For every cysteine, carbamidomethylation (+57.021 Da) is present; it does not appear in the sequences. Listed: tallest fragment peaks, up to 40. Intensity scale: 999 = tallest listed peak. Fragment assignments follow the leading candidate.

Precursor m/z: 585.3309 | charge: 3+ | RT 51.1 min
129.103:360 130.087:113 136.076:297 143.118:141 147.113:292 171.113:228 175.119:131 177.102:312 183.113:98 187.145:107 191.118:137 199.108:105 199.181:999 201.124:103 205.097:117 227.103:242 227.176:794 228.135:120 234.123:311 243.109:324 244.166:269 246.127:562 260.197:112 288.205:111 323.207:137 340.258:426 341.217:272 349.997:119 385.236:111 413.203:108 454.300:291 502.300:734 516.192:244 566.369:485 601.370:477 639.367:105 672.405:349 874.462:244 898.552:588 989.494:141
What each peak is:
y1 147.113
y2 260.197
y5 502.300
y6 601.370
y7 672.405
y9 874.462
y10 989.494
b2 227.176
b3 340.258
y1-H2O 129.103
y1-NH3 130.087
a2 199.181
internal AV-CO 143.118
internal AV 171.113
internal PT 199.108
internal IN 228.135
internal GNA 243.109
internal LIN 341.217
internal LLIN 454.300
internal PTDSD 516.192
Candidate: LLLINPTDSDAVGNAIK [near certain]
PTMs: none
Molecular formula: C77H132N20O26
Explained intensity: 60%
Bonds covered: 9 of 16
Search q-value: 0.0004
Order not shown by the fragments: I4-T7, S9-D10, G13-A15

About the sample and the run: enzyme=trypsin. Tandem mass spectra were obtained on Q Exactive HF by means of HCD fragmentation.